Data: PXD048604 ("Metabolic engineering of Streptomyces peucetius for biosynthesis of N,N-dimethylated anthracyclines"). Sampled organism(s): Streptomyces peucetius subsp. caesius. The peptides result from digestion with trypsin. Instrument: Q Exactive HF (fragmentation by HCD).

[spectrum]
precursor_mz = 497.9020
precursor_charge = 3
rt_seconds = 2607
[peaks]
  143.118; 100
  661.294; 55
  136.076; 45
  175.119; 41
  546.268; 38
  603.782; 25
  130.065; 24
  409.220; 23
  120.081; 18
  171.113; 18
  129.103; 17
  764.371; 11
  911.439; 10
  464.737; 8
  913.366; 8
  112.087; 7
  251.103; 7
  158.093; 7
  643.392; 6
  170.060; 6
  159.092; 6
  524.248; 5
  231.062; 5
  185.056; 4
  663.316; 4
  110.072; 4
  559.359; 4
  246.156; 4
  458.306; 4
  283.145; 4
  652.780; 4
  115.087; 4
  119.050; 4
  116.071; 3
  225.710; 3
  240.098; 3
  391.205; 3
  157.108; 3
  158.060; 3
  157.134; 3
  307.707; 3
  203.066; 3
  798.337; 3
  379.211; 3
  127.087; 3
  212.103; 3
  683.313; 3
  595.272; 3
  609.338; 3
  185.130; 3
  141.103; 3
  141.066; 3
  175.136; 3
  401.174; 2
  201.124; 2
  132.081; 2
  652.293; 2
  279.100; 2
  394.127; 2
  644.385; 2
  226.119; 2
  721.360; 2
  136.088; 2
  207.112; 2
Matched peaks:
175.119: y1 +R
246.156: y2 +A
409.220: y3 +Y
524.248: y4 +D
391.205: y6^2 +TR
464.737: y7^2 +F
546.268: y8^2 +Y
603.782: y9^2 +D
661.294: y10^2 +D
171.113: b2 +GL
157.108: y1-18
158.093: y1-17
663.316: y5-17
764.371: y6-17
911.439: y7-17
595.272: y9-17^2
652.293: y10-18^2
652.780: y10-17^2
143.118: a2
203.066: int(DD-28)
231.062: int(DD)
251.103: int(DY-28)
279.100: int(DY)
394.127: int(DDY)
112.087: imm R-17
120.081: imm F
136.076: imm Y
Proposed peptides:
1. GLDDYFTRDYAR (0.99)
Mods: none
Molecular formula: C66H94N18O22
Mass error: +3.5 ppm
Matched intensity: 74%
Backbone bonds with an ion: 9 of 11
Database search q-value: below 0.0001